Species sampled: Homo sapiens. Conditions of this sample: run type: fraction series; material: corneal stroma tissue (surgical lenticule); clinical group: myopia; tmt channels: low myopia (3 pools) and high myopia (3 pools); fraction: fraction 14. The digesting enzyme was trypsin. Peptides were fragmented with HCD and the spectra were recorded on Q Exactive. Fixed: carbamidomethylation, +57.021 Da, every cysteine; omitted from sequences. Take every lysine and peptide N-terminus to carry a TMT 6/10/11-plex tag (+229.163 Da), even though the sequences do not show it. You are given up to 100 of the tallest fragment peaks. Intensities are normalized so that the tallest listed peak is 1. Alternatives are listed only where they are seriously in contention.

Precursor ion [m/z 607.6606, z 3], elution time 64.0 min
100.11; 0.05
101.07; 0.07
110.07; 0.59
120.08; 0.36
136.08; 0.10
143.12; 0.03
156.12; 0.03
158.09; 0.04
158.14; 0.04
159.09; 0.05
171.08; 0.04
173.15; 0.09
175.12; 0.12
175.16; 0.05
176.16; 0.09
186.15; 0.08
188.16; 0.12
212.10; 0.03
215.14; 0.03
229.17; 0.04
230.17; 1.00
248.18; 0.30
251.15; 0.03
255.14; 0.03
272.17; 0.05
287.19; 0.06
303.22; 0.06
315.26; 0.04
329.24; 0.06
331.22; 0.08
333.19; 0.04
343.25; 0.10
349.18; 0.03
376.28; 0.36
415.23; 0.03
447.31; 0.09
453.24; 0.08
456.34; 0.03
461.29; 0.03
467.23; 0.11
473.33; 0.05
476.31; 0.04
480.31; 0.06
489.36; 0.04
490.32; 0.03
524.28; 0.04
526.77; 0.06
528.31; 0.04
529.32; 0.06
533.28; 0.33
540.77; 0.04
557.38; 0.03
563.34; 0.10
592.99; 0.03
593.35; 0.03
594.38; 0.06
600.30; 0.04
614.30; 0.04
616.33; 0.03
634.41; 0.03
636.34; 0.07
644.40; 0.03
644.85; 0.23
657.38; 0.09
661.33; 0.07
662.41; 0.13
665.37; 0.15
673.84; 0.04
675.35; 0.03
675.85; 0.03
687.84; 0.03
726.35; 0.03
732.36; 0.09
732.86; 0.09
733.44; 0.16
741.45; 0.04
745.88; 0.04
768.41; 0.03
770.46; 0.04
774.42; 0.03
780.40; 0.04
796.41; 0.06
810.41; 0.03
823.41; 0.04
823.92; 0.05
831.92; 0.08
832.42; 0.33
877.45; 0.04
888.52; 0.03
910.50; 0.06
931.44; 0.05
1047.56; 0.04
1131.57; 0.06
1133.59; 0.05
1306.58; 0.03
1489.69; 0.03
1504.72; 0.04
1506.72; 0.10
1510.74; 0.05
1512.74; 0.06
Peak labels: -
Matches: no confident match
Observed mass: 1819.960 Da